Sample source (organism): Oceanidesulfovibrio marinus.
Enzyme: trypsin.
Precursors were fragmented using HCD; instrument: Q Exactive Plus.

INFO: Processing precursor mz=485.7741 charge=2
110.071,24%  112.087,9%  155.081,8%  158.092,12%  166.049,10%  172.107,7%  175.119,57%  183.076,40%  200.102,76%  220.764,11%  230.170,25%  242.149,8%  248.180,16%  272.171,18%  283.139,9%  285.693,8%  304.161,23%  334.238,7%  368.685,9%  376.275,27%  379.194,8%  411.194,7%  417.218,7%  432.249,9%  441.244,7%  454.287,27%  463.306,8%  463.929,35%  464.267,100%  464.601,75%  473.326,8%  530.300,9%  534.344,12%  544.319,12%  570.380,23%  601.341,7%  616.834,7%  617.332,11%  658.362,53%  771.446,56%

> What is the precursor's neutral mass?
969.534 Da, the result of (m/z minus 1.00728) times 2.

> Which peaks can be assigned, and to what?
mz,ion
175.12,y1
417.22,y3
530.30,y4
601.34,y5
658.36,y6
771.45,y7
200.10,b2
441.24,b5
158.09,y1-17
183.08,b2-17
172.11,a2
242.15,internal-LGA
112.09,imm(R-17)

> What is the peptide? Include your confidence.
* AQLGALQNR (prob. 99%)

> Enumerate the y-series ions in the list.
y1, y3, y4, y5, y6 and y7.

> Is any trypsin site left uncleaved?
Zero.

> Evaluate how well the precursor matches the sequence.
Theoretical m/z 485.7751; mass error -2.0 ppm.

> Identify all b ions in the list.
b2 and b5.